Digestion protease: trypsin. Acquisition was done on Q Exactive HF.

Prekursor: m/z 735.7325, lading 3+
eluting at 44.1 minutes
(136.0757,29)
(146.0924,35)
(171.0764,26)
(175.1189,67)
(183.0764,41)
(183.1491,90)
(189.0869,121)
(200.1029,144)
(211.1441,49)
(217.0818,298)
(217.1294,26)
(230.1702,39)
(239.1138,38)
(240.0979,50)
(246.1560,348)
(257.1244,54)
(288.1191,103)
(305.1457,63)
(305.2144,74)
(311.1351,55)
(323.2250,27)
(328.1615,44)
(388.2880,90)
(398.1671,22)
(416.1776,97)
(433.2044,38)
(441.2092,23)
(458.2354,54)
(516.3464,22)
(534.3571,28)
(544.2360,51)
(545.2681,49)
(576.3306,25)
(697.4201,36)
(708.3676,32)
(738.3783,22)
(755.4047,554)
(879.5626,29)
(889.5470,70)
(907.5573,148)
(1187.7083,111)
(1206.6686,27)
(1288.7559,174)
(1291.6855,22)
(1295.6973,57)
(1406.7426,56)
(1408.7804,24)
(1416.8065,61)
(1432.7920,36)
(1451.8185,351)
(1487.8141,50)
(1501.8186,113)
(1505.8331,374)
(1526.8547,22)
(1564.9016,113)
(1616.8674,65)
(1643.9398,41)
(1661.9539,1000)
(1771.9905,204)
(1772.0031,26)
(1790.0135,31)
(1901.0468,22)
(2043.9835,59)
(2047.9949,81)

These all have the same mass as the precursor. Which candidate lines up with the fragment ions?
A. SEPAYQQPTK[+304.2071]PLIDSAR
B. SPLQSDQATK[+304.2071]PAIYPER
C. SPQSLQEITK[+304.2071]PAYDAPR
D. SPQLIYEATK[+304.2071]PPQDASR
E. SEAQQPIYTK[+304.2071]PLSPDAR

E fits best. A count of matched b and y ions gives 3 for A, 1 for B, 3 for C, 1 for D and 15 for E.

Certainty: 99%
Peak assignments:
175.12 y1
246.16 y2
458.24 y4
545.27 y5
755.40 y7
1187.71 y8
1288.76 y9
1451.82 y10
1564.90 y11
1661.95 y12
1790.01 y13
217.08 b2
288.12 b3
416.18 b4
544.24 b5
441.21 y4-17
738.38 y7-17
1643.94 y12-18
1772.00 y13-18
1901.05 y14-17
398.17 b4-18
189.09 a2
183.15 int. PI-28
200.10 int. AQ
211.14 int. PI
257.12 int. QQ
328.16 int. AQQ
516.35 int. TK[+304.2071]-18
534.36 int. TK[+304.2071]
697.42 int. YTK[+304.2071]
907.56 int. PIYTK[+304.2071]
136.08 imm(Y)
305.21 cleaved tag